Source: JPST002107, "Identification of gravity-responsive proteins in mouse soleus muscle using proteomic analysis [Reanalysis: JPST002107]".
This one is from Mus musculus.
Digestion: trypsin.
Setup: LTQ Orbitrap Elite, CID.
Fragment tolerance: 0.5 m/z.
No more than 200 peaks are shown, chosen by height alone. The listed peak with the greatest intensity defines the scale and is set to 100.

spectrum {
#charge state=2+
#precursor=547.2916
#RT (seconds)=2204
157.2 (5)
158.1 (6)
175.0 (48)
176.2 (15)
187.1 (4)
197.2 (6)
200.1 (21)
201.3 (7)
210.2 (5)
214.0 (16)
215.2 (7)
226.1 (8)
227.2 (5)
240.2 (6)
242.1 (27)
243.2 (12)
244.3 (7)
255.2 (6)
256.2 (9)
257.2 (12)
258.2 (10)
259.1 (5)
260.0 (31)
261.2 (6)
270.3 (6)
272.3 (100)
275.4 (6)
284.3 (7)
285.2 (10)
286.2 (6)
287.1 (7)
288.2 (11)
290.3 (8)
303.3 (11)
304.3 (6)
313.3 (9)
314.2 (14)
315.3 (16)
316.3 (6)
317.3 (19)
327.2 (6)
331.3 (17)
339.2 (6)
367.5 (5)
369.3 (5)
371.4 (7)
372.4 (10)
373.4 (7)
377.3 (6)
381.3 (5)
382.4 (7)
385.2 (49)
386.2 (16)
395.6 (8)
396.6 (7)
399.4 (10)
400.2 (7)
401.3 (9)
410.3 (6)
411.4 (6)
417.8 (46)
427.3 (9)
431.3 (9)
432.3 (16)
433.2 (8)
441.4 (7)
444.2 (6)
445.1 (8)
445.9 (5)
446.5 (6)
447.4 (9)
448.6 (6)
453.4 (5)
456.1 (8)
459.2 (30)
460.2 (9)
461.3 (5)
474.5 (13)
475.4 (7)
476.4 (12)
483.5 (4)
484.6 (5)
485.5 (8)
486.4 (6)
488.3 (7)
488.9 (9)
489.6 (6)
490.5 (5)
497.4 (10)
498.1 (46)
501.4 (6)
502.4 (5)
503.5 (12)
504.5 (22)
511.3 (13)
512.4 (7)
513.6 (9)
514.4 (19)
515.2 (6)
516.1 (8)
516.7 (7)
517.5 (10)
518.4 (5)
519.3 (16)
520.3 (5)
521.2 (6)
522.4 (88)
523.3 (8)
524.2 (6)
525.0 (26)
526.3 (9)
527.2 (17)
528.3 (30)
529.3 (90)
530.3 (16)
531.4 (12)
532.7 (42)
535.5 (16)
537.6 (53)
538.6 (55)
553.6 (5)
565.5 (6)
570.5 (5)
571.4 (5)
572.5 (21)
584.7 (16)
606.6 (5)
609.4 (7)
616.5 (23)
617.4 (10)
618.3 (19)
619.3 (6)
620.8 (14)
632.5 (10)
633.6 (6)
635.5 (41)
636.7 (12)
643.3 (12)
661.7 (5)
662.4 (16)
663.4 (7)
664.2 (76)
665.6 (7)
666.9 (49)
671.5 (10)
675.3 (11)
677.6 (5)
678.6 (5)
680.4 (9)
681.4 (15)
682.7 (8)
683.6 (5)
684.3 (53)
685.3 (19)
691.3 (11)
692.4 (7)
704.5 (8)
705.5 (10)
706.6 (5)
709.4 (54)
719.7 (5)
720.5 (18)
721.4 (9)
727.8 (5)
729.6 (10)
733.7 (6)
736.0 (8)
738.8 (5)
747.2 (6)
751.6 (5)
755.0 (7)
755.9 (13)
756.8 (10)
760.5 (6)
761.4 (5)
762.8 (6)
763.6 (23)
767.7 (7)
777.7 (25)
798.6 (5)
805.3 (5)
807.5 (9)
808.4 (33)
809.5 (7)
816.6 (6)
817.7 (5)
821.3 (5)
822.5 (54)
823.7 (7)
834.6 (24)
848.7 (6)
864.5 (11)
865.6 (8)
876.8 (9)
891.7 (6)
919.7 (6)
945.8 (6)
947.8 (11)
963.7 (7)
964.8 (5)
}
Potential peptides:
- [Carbamidomethyl]-SDAQIHIPR, probability 55%
- SD[Carbamidomethyl]AQIHIPR, probability 20%
Annotation for the leading candidate: 175.0 (y1); 242.1 (b2-18); 255.2 (y2-17); 260.0 (b2); 272.3 (y2); 331.3 (b3); 385.2 (y3); 386.2 (y3 isotope); 417.8 (y7^2+); 459.2 (b4); 460.2 (b4 isotope); 522.4 (y4); 523.3 (y4 isotope); 538.6 (precursor-18^2+); 635.5 (y5); 691.3 (b6-18); 709.4 (b6); 763.6 (y6); 822.5 (b7); 823.7 (b7 isotope); 834.6 (y7)